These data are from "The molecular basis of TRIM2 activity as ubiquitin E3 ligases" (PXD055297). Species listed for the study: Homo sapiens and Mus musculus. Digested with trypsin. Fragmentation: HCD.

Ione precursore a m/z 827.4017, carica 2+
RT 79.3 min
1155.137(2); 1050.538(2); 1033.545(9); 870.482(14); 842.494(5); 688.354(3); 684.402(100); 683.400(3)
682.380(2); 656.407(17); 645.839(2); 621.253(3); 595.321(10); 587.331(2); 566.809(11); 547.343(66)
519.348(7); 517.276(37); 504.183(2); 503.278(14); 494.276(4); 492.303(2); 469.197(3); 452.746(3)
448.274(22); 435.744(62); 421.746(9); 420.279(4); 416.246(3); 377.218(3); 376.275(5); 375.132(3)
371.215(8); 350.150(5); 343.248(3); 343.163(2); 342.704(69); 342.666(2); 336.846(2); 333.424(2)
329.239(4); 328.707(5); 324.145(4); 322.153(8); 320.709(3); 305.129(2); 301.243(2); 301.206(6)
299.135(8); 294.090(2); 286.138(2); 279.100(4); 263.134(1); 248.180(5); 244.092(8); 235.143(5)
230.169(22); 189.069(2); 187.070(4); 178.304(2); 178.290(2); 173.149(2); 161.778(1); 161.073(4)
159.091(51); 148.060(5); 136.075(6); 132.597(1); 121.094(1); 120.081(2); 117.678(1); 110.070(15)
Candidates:
1. [TMT6plex]-AFVHWYVGEGME: 99%
PTMs: a TMT 6/10/11-plex tag on the N-terminus
Molecular formula: C75[13C]4H109N16[15N]O20S
Monoisotopic mass: 1652.7860 Da
Intensity explained: 64%
Cleavages seen: 10 of 11
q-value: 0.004
Observed mass: 1652.789 Da
Specificity: one end was not made by the enzyme
Order taken from the database: E9-G10
Annotation:
- y1, 148.060
- y2, 279.100
- y6, 621.253
- b1, 301.206
- b2, 448.274
- b3, 547.343
- b4, 684.402
- b5, 870.482
- b6, 1033.545
- b6++, 517.276
- b7++, 566.809
- b8++, 595.321
- b10++, 688.354
- a2, 420.279
- a3, 519.348
- a4, 656.407
- int GM-CO, 161.073
- int GE, 187.070
- int GM, 189.069
- int GEG, 244.092
- int VGE, 286.138
- int WY-CO, 322.153
- int HW, 324.145
- int VGEG, 343.163
- int WY, 350.150
- int GEGM, 375.132
- H immonium, 110.070
- F immonium, 120.081
- Y immonium, 136.075
- W immonium, 159.091
- cleaved tag, 230.169